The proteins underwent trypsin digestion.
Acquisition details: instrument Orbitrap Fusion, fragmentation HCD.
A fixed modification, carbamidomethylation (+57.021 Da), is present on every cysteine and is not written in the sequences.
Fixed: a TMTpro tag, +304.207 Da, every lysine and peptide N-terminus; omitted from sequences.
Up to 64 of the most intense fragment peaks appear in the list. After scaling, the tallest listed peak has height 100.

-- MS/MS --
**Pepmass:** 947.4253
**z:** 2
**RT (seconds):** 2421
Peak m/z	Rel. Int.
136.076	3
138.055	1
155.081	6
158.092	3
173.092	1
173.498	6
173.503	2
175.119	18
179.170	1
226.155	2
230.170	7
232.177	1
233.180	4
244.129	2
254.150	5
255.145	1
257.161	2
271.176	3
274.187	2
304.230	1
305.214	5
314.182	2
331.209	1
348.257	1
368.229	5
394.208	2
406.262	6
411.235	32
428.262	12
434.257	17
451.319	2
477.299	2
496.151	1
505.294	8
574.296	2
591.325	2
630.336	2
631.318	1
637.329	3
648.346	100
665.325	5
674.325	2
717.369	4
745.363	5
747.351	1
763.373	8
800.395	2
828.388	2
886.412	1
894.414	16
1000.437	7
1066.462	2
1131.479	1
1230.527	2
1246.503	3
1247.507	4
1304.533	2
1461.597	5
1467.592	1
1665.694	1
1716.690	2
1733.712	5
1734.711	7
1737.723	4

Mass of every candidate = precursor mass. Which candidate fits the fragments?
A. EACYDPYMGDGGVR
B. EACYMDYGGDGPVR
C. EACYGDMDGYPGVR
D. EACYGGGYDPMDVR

Candidate C: EACYGDMDGYPGVR. In terms of matched b and y ions, the counts are 8 for A, 8 for B, 16 for C and 7 for D.

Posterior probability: 0.99
Peak identities: {"imm(Y)": 136.08, "int PG": 155.08, "y1-17": 158.09, "y1": 175.12, "int PGV": 254.15, "y2-17": 257.16, "y2": 274.19, "intact tag": 305.21, "y3-17": 314.18, "y3": 331.21, "a1": 406.26, "y4-17": 411.24, "y4": 428.26, "b1": 434.26, "a2": 477.30, "int CYGD": 496.15, "b2": 505.29, "y5-17": 574.30, "y5": 591.33, "y6-17": 631.32, "a3": 637.33, "y6": 648.35, "b3": 665.33, "y7-18": 745.36, "y7": 763.37, "a4": 800.40, "b4": 828.39, "y8": 894.41, "b6": 1000.44, "y10": 1066.46, "b7": 1131.48, "b8": 1246.50, "b8 13C": 1247.51}